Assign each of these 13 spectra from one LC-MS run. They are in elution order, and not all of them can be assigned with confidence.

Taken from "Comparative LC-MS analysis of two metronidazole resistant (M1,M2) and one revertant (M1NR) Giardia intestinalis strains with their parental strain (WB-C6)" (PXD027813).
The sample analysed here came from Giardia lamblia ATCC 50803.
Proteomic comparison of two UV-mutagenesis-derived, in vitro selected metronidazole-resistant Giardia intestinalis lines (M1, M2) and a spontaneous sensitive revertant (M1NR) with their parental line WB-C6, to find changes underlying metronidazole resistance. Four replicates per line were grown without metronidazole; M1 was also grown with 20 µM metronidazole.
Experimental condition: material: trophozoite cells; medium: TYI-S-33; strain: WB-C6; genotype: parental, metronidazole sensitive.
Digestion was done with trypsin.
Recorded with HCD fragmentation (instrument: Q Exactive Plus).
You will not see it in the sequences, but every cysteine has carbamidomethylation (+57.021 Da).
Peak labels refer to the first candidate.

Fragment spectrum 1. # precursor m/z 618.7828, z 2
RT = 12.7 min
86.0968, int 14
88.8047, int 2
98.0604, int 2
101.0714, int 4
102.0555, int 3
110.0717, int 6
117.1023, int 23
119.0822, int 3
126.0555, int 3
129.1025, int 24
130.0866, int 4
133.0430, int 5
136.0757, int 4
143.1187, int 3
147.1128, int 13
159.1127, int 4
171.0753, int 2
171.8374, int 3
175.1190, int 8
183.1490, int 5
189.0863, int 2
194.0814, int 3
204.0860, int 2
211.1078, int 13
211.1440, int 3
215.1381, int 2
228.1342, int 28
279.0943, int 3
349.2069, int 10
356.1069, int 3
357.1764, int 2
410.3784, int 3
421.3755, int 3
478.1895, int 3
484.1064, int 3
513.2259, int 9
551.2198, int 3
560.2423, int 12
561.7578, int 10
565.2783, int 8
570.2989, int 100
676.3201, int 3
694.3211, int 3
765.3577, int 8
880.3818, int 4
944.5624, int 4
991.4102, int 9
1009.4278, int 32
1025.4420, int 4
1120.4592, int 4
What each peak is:
- y1, 147.1128
- y3, 349.2069
- y5, 565.2783
- y6, 694.3211
- y7, 765.3577
- y8, 880.3818
- y9, 1009.4278
- b2, 228.1342
- b3, 357.1764
- y1-H2O, 129.1025
- y1-NH3, 130.0866
- y6-H2O, 676.3201
- y9-H2O, 991.4102
- y10-NH3, 1120.4592
- y10-H2O^2, 560.2423
- b2-NH3, 211.1078
- immonium Q, 101.0714
- immonium E, 102.0555
Possible identities: {"VQEDAETDTTK": 0.99}
Elemental formula: C49H81N13O24 | Calculated mass: 1235.5517 Da | Precursor mass error: -0.6 ppm | Intensity explained: 43% | Cleavages seen: 7 of 10 | Species: Giardia intestinalis | Cleavage: one end was not made by the enzyme | Order not shown by the fragments: V1-Q2, T7-D8

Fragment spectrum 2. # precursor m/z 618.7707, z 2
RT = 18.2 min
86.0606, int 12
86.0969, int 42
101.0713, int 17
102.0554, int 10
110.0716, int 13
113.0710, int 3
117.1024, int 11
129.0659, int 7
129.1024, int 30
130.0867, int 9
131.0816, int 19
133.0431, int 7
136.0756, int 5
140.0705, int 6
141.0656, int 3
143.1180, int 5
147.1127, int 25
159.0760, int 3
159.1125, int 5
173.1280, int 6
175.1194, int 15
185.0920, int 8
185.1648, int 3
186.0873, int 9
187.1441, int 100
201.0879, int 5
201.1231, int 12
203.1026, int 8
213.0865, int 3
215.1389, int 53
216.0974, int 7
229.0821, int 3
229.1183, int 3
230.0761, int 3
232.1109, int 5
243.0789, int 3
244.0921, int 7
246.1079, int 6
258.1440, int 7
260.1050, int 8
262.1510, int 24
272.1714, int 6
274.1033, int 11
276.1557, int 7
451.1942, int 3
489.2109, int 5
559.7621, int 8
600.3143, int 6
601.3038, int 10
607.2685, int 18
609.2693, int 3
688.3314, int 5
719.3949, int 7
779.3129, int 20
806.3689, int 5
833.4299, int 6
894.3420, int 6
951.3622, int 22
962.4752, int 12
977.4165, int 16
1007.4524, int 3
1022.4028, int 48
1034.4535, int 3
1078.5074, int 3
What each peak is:
- y1, 175.1194
- y2, 262.1510
- y5, 607.2685
- y7, 779.3129
- y8, 894.3420
- y9, 951.3622
- y10, 1022.4028
- b2, 215.1389
- a2, 187.1441
- internal AG-CO, 101.0713
- internal AG, 129.0659
- internal GDG, 230.0761
- internal AGD, 244.0921
- internal GDT, 274.1033
- immonium L/I, 86.0969
- immonium E, 102.0554
Possible identities: {"TLAGDGDTEDSR": 0.99}
Elemental formula: C47H77N15O24 | Calculated mass: 1235.5266 Da | Precursor mass error: +0.2 ppm | Intensity explained: 53% | Cleavages seen: 7 of 11 | Species: Giardia intestinalis | Cleavage: one end was not made by the enzyme | Order not shown by the fragments: T1-L2, G6-D7, T8-D10

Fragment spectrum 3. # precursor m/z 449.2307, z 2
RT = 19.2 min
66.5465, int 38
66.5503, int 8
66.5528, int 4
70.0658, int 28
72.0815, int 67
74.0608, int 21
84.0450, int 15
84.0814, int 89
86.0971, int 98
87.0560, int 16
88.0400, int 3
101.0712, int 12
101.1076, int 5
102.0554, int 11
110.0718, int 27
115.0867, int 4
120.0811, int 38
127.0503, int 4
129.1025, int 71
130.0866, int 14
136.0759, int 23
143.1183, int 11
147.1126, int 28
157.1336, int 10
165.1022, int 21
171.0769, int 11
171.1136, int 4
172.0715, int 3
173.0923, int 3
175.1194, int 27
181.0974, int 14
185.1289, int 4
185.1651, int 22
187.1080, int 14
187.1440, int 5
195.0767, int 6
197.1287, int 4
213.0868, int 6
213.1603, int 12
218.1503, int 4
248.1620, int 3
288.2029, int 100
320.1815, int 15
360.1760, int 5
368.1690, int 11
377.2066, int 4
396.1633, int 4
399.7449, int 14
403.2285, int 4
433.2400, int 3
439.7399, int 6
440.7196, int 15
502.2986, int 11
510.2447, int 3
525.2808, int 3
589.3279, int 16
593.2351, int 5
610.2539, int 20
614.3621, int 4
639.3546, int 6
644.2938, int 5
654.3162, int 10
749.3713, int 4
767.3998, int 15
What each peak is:
- y1, 175.1194
- y2, 288.2029
- y3, 403.2285
- y4, 502.2986
- y5, 639.3546
- y5^2, 320.1815
- y6^2, 377.2066
- b4, 396.1633
- b6, 610.2539
- b2-H2O, 127.0503
- b6-NH3, 593.2351
- a4, 368.1690
- precursor-NH3^2, 440.7196
- immonium V, 72.0815
- immonium L/I, 86.0971
- immonium N, 87.0560
- immonium D, 88.0400
- immonium H, 110.0718
Possible identities: {"SGNHVDIR": 0.99}
Elemental formula: C36H60N14O13 | Calculated mass: 896.4464 Da | Precursor mass error: +0.5 ppm | Intensity explained: 40% | Cleavages seen: 6 of 7 | Species: Giardia intestinalis | Cleavage: one end was not made by the enzyme | Order not shown by the fragments: S1-G2

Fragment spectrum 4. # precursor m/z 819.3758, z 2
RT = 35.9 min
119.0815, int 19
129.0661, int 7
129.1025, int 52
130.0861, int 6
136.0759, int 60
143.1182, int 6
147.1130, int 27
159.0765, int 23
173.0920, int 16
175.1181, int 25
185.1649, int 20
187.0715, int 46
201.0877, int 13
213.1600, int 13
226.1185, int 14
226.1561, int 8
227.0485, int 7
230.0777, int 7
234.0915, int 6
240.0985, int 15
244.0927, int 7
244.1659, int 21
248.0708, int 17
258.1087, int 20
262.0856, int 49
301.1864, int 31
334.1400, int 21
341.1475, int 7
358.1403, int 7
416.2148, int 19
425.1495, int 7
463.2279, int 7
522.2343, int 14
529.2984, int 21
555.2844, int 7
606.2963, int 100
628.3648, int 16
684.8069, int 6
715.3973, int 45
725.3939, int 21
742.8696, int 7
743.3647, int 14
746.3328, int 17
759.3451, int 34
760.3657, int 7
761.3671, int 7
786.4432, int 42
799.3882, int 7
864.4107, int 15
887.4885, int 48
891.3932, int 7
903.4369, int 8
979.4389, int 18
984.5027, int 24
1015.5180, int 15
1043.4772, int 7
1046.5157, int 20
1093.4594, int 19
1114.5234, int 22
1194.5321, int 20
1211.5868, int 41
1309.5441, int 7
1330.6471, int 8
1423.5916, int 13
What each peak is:
- y1, 147.1130
- y4, 522.2343
- y9, 903.4369
- y11, 1114.5234
- y12, 1211.5868
- y12^2, 606.2963
- b2, 262.0856
- b3, 425.1495
- y1-H2O, 129.1025
- y1-NH3, 130.0861
- a2, 234.0915
- internal PPNGP, 463.2279
- immonium Y, 136.0759
Possible identities: {"TCYPPNGPGVATCNK with an M+2 precursor": 0.90}
Elemental formula: C68H106N20O23S2 | Calculated mass: 1634.7181 Da | Intensity explained: 32% | Cleavages seen: 6 of 14 | Species: Giardia intestinalis | Order not shown by the fragments: T1-C2, P5-N6, G7-A11, T12-N14

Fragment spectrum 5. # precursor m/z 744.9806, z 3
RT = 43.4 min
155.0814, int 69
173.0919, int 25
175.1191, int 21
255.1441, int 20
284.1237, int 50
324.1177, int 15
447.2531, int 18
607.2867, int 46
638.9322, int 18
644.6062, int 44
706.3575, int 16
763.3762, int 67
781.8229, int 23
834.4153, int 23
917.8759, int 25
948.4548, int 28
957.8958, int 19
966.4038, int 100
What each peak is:
- y4, 447.2531
- y5, 607.2867
- y6, 706.3575
- y7, 763.3762
- y8, 834.4153
- y9, 948.4548
- y14^2, 781.8229
- y17^2, 917.8759
- y18^2, 966.4038
- y18^3, 644.6062
- b2, 173.0919
- y18-NH3^2, 957.8958
- b2-H2O, 155.0814
- b3-H2O, 284.1237
- internal E[Cation:Na]TA, 324.1177
Possible identities: {"ATEPGNTMCETANAGVCTQAK and a sodium ion in place of a proton (+21.982 Da), position not fixed by the fragments": 0.90}
Species: Giardia intestinalis

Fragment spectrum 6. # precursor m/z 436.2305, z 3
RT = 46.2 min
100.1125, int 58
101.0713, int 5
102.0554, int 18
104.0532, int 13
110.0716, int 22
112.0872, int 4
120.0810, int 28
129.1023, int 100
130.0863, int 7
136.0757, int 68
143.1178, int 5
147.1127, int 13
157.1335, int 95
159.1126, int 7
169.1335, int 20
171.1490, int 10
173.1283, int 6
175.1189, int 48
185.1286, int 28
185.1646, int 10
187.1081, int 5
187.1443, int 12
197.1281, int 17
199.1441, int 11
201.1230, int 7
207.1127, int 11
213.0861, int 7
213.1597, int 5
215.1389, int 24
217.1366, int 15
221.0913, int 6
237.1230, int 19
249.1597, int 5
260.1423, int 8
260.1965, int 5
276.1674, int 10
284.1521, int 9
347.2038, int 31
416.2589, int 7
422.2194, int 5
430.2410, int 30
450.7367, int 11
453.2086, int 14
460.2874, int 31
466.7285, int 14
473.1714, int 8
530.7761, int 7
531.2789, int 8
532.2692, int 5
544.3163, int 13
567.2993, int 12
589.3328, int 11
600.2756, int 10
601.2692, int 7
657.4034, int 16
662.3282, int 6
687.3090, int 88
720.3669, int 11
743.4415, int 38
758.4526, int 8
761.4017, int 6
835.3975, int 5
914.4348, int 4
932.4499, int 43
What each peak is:
- y1, 175.1189
- y4, 430.2410
- y5, 567.2993
- y5^2, 284.1521
- y8^2, 450.7367
- y9^2, 532.2692
- y4-NH3^2, 207.1127
- a1, 102.0554
- a2, 215.1389
- immonium H, 110.0716
- immonium R-NH3, 112.0872
- immonium Y, 136.0757
Possible identities: {"ELYGYIHPASR with an M+1 precursor": 0.70}

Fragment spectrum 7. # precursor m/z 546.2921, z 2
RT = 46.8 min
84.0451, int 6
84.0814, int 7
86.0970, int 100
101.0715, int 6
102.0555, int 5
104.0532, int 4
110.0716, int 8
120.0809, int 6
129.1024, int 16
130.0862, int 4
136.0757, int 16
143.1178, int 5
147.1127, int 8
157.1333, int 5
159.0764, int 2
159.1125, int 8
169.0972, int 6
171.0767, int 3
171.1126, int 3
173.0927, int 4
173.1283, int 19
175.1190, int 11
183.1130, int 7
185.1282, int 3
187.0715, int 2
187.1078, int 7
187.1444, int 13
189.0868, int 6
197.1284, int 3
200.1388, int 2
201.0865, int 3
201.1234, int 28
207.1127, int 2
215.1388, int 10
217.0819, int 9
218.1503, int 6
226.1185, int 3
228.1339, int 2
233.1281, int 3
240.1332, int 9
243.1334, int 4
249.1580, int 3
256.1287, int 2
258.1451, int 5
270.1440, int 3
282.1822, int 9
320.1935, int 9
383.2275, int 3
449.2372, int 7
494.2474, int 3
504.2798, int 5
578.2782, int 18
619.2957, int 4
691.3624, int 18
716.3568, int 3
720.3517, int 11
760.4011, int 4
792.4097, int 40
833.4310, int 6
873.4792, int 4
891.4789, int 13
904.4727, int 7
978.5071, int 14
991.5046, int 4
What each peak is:
- y1, 175.1190
- y4, 504.2798
- y6, 720.3517
- y7, 833.4310
- y8, 904.4727
- y9, 991.5046
- b2, 187.1078
- b3, 258.1451
- b2-H2O, 169.0972
- b3-H2O, 240.1332
- a2, 159.1125
- immonium E-H2O, 84.0451
- immonium L/I, 86.0970
- immonium E, 102.0555
Possible identities: {"VSALTDSLER with an M+1 precursor": 0.99}
Elemental formula: C45H79N13O18 | Calculated mass: 1089.5666 Da | Intensity explained: 33% | Cleavages seen: 6 of 9 | Species: Giardia intestinalis | Order not shown by the fragments: T5-D6, S7-E9

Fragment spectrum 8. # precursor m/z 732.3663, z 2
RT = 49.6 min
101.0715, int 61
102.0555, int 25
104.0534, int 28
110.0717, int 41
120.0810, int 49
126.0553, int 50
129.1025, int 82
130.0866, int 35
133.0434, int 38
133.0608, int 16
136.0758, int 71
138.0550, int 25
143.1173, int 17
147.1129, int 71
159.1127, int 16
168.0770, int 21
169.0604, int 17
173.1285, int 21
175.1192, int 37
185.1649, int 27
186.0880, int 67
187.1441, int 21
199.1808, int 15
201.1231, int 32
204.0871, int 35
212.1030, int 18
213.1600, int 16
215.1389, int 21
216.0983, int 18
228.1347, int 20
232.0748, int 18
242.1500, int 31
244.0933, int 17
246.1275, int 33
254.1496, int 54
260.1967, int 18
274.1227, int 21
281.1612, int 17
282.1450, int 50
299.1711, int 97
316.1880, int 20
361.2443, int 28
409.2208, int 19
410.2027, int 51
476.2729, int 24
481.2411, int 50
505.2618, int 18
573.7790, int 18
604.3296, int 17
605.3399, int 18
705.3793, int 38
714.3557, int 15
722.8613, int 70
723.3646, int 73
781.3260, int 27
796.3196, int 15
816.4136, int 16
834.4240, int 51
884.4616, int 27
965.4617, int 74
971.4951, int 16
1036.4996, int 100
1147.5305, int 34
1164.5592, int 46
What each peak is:
- y1, 147.1129
- y2, 260.1967
- y3, 361.2443
- y4, 476.2729
- y5, 604.3296
- y6, 705.3793
- y7, 834.4240
- y8, 965.4617
- y9, 1036.4996
- y10, 1164.5592
- b2, 186.0880
- b3, 299.1711
- y1-H2O, 129.1025
- y1-NH3, 130.0866
- y7-H2O, 816.4136
- y10-NH3, 1147.5305
- y10-H2O^2, 573.7790
- b2-H2O, 168.0770
- b2-NH3, 169.0604
- b3-H2O, 281.1612
- b3-NH3, 282.1450
- b4-H2O, 409.2208
- b4-NH3, 410.2027
- b5-NH3, 481.2411
- a1, 101.0715
- precursor-H2O^2, 722.8613
- internal TL-CO, 187.1441
- internal TL, 215.1389
- internal QD-CO, 216.0983
- internal IQ, 242.1500
- internal QD, 244.0933
- immonium E, 102.0555
- immonium M, 104.0534
- precursor-H2O^2 M+1, 723.3646
Possible identities: {"QGIQAMETQDTLK with an M+1 precursor": 0.99}
Elemental formula: C60H103N17O23S | Calculated mass: 1461.7133 Da | Intensity explained: 63% | Cleavages seen: 11 of 12 | Species: Giardia intestinalis | Order not shown by the fragments: Q1-G2

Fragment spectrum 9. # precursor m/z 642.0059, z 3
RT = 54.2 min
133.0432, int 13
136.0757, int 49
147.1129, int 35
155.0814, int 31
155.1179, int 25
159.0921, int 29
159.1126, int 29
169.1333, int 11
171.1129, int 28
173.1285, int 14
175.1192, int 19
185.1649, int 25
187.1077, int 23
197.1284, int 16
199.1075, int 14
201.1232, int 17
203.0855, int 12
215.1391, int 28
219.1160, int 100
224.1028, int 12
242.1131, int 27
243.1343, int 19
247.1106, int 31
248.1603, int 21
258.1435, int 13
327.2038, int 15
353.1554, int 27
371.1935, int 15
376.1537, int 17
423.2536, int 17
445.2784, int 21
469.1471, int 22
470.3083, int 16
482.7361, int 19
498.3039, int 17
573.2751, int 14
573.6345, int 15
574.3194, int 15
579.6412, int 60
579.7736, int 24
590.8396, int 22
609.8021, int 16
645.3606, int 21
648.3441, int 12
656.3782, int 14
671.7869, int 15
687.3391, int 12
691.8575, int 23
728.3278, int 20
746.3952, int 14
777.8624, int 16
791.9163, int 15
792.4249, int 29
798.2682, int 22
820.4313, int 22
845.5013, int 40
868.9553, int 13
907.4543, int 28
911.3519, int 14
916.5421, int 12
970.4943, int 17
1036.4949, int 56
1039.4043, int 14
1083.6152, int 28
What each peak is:
- y1, 147.1129
- y2, 248.1603
- y4, 498.3039
- y7, 845.5013
- y7^2, 423.2536
- y8, 916.5421
- y11^2, 648.3441
- y12^2, 691.8575
- y14^2, 791.9163
- y15^2, 820.4313
- y16^2, 868.9553
- y16^3, 579.6412
- b2, 187.1077
- a2, 159.1126
- internal SPG-H2O, 224.1028
- internal SPG, 242.1131
- internal GSI, 258.1435
- immonium Y, 136.0757
- y14^2 M+1, 792.4249
Possible identities: {"VSPGSISSYEAPHIHITK with an M+1 precursor": 0.99}
Elemental formula: C86H135N23O27 | Calculated mass: 1921.9898 Da | Intensity explained: 32% | Cleavages seen: 10 of 17 | Species: Giardia intestinalis | Order not shown by the fragments: V1-S2, S5-I6, S8-E10, P12-I14, H15-I16

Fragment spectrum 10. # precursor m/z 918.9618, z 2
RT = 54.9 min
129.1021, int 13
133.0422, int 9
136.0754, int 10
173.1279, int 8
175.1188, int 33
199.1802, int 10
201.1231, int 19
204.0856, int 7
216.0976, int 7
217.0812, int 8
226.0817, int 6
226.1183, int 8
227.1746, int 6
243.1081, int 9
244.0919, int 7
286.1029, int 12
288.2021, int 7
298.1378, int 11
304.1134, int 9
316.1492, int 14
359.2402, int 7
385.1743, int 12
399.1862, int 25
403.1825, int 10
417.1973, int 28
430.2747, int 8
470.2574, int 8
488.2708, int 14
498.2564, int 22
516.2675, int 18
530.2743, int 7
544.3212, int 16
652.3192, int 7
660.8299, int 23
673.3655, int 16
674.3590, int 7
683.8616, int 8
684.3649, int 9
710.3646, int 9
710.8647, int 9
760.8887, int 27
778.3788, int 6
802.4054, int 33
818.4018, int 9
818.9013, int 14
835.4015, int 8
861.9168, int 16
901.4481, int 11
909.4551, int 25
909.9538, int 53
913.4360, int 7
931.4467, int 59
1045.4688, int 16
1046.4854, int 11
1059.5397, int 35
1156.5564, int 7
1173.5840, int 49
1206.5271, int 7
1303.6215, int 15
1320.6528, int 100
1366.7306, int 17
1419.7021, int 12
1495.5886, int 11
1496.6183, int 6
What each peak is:
- y1, 175.1188
- y2, 288.2021
- y3, 359.2402
- y4, 430.2747
- y5, 544.3212
- y6, 673.3655
- y7, 802.4054
- y8, 931.4467
- y9, 1059.5397
- y9^2, 530.2743
- y10, 1173.5840
- y11, 1320.6528
- y11^2, 660.8299
- y12^2, 710.3646
- y13^2, 760.8887
- y14^2, 818.4018
- y15^2, 861.9168
- b2, 201.1231
- b3, 316.1492
- b4, 417.1973
- b5, 516.2675
- y8-H2O, 913.4360
- y10-NH3, 1156.5564
- y11-NH3, 1303.6215
- y11-NH3^2, 652.3192
- b3-H2O, 298.1378
- b4-H2O, 399.1862
- b5-H2O, 498.2564
- a2, 173.1279
- a5, 488.2708
- precursor-H2O^2, 909.4551
- precursor-NH3^2, 909.9538
- internal EN-CO, 216.0976
- internal DT, 217.0812
- internal EN-H2O, 226.0817
- internal EN, 244.0919
- internal SDT-H2O, 286.1029
- internal SDT, 304.1134
- internal SDTV, 403.1825
- y12^2 M+1, 710.8647
- y14^2 M+1, 818.9013
Possible identities: {"LSDTVFNKEEENAALR with an M+1 precursor": 0.99}
Elemental formula: C78H126N22O29 | Calculated mass: 1834.9061 Da | Intensity explained: 79% | Cleavages seen: 15 of 15 | Species: Giardia intestinalis | Order not shown by the fragments: none

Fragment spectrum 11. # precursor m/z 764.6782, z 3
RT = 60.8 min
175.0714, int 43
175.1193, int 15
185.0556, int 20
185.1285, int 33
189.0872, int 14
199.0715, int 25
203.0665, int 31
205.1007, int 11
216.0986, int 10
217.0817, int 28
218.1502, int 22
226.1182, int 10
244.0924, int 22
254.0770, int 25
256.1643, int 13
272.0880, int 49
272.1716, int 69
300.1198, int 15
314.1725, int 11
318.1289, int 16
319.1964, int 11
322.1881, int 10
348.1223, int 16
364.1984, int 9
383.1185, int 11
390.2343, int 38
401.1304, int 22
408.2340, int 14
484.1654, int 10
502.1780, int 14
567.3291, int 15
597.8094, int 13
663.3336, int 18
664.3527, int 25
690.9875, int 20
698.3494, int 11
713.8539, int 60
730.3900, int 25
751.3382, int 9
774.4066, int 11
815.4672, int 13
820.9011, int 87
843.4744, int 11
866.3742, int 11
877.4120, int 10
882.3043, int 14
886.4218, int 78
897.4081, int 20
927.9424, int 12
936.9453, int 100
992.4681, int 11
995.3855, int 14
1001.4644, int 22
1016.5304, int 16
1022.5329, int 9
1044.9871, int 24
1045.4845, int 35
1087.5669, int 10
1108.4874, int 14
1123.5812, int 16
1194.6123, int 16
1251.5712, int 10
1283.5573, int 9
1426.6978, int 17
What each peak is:
- y2, 218.1502
- y3, 319.1964
- y4, 390.2343
- y9, 1022.5329
- y10, 1123.5812
- y11, 1194.6123
- y11^2, 597.8094
- y12^2, 663.3336
- y13, 1426.6978
- y13^2, 713.8539
- y15^2, 820.9011
- y16^2, 886.4218
- y17^2, 936.9453
- y18^2, 1001.4644
- y19^2, 1044.9871
- b2, 203.0665
- y16-H2O^2, 877.4120
- y17-H2O^2, 927.9424
- y18-H2O^2, 992.4681
- b2-H2O, 185.0556
- b3-H2O, 272.0880
- b4-H2O, 401.1304
- b5-H2O, 502.1780
- a2, 175.0714
- internal SE-CO, 189.0872
- internal SE-H2O, 199.0715
- internal SE, 217.0817
- internal SET-H2O, 300.1198
- internal SET, 318.1289
- internal TMD, 348.1223
- y19^2 M+1, 1045.4845
Possible identities: {"DSSETMDVTMATTRPYDATAK with an M+1 precursor": 0.99}
Elemental formula: C93H151N25O38S2 | Calculated mass: 2290.0093 Da | Intensity explained: 63% | Cleavages seen: 13 of 20 | Species: Giardia intestinalis | Order not shown by the fragments: D1-S2, D7-V8, T13-D17, A20-K21

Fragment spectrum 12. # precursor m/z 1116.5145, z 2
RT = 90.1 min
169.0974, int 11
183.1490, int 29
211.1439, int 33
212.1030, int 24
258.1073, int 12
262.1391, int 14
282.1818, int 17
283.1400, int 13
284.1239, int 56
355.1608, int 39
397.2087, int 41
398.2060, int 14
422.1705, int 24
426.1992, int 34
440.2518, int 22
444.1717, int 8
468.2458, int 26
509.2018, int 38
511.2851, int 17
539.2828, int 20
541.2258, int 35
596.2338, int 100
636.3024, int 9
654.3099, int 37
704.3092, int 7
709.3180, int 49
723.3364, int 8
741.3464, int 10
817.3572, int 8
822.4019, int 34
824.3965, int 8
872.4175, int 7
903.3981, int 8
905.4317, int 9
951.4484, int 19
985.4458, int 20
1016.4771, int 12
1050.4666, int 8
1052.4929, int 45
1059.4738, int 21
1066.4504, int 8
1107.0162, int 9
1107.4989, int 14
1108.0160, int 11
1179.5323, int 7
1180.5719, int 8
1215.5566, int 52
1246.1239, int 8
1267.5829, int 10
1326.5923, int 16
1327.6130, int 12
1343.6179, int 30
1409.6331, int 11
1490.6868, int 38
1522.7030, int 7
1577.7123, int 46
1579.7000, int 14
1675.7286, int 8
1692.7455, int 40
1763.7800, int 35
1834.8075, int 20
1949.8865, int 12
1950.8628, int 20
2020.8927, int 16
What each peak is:
- y2, 262.1391
- y3, 422.1705
- y4, 509.2018
- y5, 596.2338
- y6, 709.3180
- y7, 822.4019
- y8, 951.4484
- y9, 1052.4929
- y10, 1215.5566
- y11, 1343.6179
- y12, 1490.6868
- y13, 1577.7123
- y14, 1692.7455
- y15, 1763.7800
- y16, 1834.8075
- y18, 2020.8927
- y19^2, 1059.4738
- b2, 211.1439
- b3, 282.1818
- b4, 397.2087
- b5, 468.2458
- b6, 539.2828
- b7, 654.3099
- b8, 741.3464
- b10, 1016.4771
- b11, 1179.5323
- b13, 1409.6331
- b14, 1522.7030
- y11-NH3, 1326.5923
- y14-NH3, 1675.7286
- y19-H2O^2, 1050.4666
- b7-H2O, 636.3024
- b8-H2O, 723.3364
- a2, 183.1490
- a5, 440.2518
- a6, 511.2851
- precursor-H2O^2, 1107.0162
- precursor-NH3^2, 1107.4989
- internal PA, 169.0974
- internal ADA, 258.1073
- internal PAD, 284.1239
- internal PADA, 355.1608
- internal PADAA, 426.1992
- internal PADAAD, 541.2258
Possible identities: {"LPADAADSFQYTELLSSCDK with an M+1 precursor": 0.99}
Elemental formula: C96H147N23O36S | Calculated mass: 2230.0100 Da | Intensity explained: 84% | Cleavages seen: 18 of 19 | Species: Giardia intestinalis | Order not shown by the fragments: D19-K20

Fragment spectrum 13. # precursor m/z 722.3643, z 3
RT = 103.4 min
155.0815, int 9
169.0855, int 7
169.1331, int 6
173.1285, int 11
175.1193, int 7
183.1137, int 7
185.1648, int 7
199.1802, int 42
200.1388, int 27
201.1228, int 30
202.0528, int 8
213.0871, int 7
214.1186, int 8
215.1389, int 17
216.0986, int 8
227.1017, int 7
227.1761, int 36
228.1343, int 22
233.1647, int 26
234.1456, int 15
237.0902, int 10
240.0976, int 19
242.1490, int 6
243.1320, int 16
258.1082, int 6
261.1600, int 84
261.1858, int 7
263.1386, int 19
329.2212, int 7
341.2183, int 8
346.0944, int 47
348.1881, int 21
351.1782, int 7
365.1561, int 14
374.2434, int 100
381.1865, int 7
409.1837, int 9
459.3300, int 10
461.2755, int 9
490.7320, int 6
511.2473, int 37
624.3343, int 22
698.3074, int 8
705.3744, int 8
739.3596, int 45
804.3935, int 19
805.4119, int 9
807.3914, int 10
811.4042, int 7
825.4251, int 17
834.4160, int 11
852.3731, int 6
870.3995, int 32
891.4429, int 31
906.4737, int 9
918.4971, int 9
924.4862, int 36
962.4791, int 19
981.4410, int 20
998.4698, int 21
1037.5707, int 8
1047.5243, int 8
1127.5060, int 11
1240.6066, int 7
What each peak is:
- y2, 234.1456
- y3, 348.1881
- y4, 511.2473
- y5, 624.3343
- y6, 739.3596
- y7, 870.3995
- y8, 998.4698
- y9, 1127.5060
- y10, 1240.6066
- b2, 227.1761
- b8, 825.4251
- b9, 924.4862
- b10, 1037.5707
- y8-NH3, 981.4410
- y8-H2O^2, 490.7320
- b9-H2O, 906.4737
- a2, 199.1802
Possible identities: {"LLGPMPDTVIEQMDIYNSK with an M+1 precursor": 0.99}
Elemental formula: C95H154N22O31S2 | Calculated mass: 2163.0592 Da | Intensity explained: 34% | Cleavages seen: 11 of 18 | Species: Giardia intestinalis | Order not shown by the fragments: G3-T8, S18-K19